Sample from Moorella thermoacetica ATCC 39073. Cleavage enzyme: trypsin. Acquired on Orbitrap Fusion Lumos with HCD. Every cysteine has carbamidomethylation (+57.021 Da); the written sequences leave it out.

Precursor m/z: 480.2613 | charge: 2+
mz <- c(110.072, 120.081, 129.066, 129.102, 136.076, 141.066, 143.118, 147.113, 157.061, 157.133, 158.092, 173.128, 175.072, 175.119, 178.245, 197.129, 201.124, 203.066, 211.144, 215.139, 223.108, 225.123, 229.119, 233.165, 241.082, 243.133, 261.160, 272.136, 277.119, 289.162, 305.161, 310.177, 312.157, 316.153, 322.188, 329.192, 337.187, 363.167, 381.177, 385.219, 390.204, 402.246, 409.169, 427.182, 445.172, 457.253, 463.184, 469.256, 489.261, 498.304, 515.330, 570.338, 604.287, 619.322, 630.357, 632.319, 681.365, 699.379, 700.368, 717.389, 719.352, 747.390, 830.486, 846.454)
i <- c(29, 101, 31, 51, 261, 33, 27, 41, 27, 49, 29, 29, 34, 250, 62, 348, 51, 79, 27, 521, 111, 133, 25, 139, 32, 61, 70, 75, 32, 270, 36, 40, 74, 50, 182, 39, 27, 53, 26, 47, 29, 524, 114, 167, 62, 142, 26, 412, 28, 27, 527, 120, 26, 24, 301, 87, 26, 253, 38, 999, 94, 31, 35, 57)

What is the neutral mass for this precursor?
Applying (m/z − 1.00728) × 2 yields 958.508 Da.

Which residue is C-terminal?
Arginine [R].

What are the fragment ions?
158.092 (y1-NH3+); 173.128 (LS-CO internal); 175.072 (SD-CO internal); 175.119 (y1+); 201.124 (LS internal); 203.066 (SD internal); 215.139 (a2+); 225.123 (b2-H2O+); 229.119 (DL internal); 243.133 (b2+); 272.136 (y2-NH3+); 289.162 (y2+); 312.157 (b3-H2O+); 316.153 (LSD internal); 385.219 (y3-NH3+); 402.246 (y3+); 427.182 (b4-H2O+); 498.304 (y4-NH3+); 515.330 (y4+); 630.357 (y5+); 699.379 (y6-H2O+); 700.368 (y6-NH3+); 717.389 (y6+)

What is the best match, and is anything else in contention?
ELSDLLNR [confident, 99%]

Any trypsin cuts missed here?
None.

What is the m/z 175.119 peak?
The peak at m/z 175.119 comes from y1+, that is, the last residue (R), charge 1+.

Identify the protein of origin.
Glutamyl-tRNA(Gln) amidotransferase subunit A (gatA, Q2RGY4), residues 10 to 17; number of other genes with the same peptide: 1.